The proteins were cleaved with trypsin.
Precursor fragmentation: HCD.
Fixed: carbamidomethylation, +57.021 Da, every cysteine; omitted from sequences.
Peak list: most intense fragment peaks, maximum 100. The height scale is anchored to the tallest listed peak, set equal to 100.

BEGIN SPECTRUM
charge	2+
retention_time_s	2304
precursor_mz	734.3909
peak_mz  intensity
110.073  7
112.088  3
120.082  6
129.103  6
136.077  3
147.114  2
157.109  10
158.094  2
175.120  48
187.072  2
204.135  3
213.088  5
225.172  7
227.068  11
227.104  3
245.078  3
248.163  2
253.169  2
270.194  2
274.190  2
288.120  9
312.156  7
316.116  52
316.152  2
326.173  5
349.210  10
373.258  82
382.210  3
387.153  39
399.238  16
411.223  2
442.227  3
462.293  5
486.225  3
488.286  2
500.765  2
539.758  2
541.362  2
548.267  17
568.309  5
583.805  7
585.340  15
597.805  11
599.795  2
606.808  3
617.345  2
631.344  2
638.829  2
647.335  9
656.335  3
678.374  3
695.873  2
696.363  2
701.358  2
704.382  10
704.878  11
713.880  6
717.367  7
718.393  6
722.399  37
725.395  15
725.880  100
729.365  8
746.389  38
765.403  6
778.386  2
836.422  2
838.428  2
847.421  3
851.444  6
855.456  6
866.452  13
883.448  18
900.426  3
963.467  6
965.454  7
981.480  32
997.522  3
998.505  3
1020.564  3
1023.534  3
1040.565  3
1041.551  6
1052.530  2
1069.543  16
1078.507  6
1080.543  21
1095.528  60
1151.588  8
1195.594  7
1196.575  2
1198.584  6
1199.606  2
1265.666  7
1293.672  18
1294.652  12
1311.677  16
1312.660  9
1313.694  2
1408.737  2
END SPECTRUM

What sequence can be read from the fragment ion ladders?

For precursor m/z 734.3909 and charge 2+: neutral mass 1466.767 Da.

y ladder from the C-terminus, baseline water + proton = 19.018:
y1 175.120: +156.102 = R
y2 274.190: +99.070 = V
y3 373.258: +99.068 = V
y4 488.286: +115.028 = a gap consistent with D
y5 585.340: +97.054 = P
y6 722.399: +137.059 = H
y7 851.444: +129.045 = E
y8 998.505: +147.061 = F
y9 1069.543: +71.038 = A
y10 1198.584: +129.041 = E
y11 1311.677: +113.093 = L/I
From the final y ion to the full peptide (MH+): 156.10 = R

b series from the N-terminal end, starting value H+ (1.007):
b2 270.194: +269.187 = perhaps L/I + R (order unknown)
b3 399.238: +129.044 = E
b5 617.345: +218.107 = perhaps A + F (order unknown)
b6 746.389: +129.044 = E
b7 883.448: +137.059 = H
b9 1095.528: +212.080 = perhaps D + P (order unknown)
b11 1293.672: +198.144 = a gap consistent with V + V
Last b -> MH+ - H2O (whole peptide): 156.09 = R

Reading, N- to C-terminus: RLEAFEHP[gap 115.028]VVR (unresolved stretches are given as masses). L stands for leucine or isoleucine, which have the same mass.

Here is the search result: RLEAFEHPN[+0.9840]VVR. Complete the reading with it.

115.028 = N[+0.9840] (calculated 115.027)
Peptide mass: 1466.763 Da (calculated).

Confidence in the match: high, 99%
Fragment annotation:
725.880  precursor-NH3 2+
373.258  y3
1095.528  b9
175.120  y1
746.389  b6
722.399  y6
981.480  y8-NH3
883.448  b7
1293.672  b11
548.267  b9 2+
1311.677  y11
1069.543  y9
399.238  b3
725.395  precursor-H2O 2+
585.340  y5
1294.652  y11-NH3
597.805  b10 2+
157.109  y1-H2O
647.335  b11 2+
729.365  b6-NH3
1265.666  a11
312.156  int(PN[+0.9840]V)
110.073  imm H
963.467  b8-NH3
718.393  a6
855.456  a7
120.082  imm F
851.444  y7
1198.584  y10
1078.507  b9-NH3
213.088  int(PN[+0.9840])
568.309  y5-NH3
442.227  b7 2+
382.210  b3-NH3
998.505  y8
112.088  imm R-NH3
656.335  y11 2+
411.223  int(PN[+0.9840]VV)
488.286  y4
270.194  b2
274.190  y2
1052.530  y9-NH3
599.795  y10 2+
638.829  b11-NH3 2+
253.169  b2-NH3
539.758  b9-NH3 2+
617.345  b5
158.094  y1-NH3